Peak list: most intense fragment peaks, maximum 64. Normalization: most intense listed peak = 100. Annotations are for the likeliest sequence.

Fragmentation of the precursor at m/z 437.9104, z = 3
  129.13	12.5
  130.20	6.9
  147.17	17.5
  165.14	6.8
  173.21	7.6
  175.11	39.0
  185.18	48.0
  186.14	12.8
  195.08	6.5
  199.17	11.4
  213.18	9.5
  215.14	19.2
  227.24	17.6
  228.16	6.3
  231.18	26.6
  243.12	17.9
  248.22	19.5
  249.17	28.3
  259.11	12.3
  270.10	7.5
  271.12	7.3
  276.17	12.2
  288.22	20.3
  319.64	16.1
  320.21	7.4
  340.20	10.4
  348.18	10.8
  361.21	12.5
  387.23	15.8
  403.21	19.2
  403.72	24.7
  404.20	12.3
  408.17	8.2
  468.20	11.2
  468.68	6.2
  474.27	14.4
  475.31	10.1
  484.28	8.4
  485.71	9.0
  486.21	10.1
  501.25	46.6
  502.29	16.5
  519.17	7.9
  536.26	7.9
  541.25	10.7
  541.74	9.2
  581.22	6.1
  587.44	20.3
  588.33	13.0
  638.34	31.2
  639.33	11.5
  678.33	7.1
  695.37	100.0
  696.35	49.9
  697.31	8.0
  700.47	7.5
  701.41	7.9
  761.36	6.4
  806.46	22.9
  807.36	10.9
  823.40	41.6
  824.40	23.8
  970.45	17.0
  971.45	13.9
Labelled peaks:
175.11,y1
288.22,y2
387.23,y3
501.25,y4
638.34,y5
319.64,y5^2+
695.37,y6
348.18,y6^2+
823.40,y7
970.45,y8
486.21,y8^2+
213.18,b2
270.10,y2-H2O
484.28,y4-NH3
678.33,y6-NH3
195.08,b2-H2O
185.18,a2
502.29,y4 M+1
639.33,y5 M+1
696.35,y6 M+1
824.40,y7 M+1
Candidates:
1) VLEFQGHNVLR: 99%
Mods: none; Molecular formula: C59H94N18O16; Explained intensity: 50%; Backbone bonds with an ion: 9 of 10; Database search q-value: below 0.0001; From protein: Arginine--tRNA ligase (argS, Q10XL4); Residues: 149-159; Residues whose order the peaks leave open: V1-L2

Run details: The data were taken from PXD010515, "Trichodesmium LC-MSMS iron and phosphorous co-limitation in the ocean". The sample was prepared from Trichodesmium erythraeum IMS101. Conditions of this sample: strain: IMS101. Protein digestion was performed with trypsin. Data acquired on Orbitrap Fusion. Fragment masses are of low resolution, good to about 0.5 m/z.